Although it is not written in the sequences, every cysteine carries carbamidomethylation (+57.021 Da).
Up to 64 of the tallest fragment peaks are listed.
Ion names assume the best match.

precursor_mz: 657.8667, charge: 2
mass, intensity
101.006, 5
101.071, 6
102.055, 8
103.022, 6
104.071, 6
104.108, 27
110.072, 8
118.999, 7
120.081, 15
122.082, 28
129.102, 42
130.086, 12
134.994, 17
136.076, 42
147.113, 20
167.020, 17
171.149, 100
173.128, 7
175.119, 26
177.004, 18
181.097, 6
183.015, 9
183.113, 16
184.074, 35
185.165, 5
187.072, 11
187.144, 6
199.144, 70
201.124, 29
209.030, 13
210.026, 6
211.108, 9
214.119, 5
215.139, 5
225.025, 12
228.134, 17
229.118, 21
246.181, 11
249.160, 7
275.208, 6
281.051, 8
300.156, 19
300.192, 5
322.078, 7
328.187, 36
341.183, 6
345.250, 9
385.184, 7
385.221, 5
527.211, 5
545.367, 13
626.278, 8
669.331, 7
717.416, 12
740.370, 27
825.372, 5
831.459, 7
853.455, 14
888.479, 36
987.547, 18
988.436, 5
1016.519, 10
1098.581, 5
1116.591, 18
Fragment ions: 147.113 [y1], 246.181 [y2], 345.250 [y3], 545.367 [y5], 717.416 [y7], 831.459 [y8], 888.479 [y9], 987.547 [y10], 1116.591 [y11], 199.144 [b2], 328.187 [b3], 129.102 [y1-H2O], 130.086 [y1-NH3], 1098.581 [y11-H2O], 171.149 [a2], 300.192 [a3], 102.055 [immonium E]
Rank 1: VVEVGNGDSLVVK (99%)
Calculated mass: 1313.7191 Da
Error: -0.2 ppm
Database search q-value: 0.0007
Precursor neutral mass: 1313.719 Da

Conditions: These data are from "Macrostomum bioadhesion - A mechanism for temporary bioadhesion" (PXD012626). The sample originates from Macrostomum lignano. The sample: strain: DV1. For digestion, trypsin was used. Data were collected with HCD fragmentation on Q Exactive.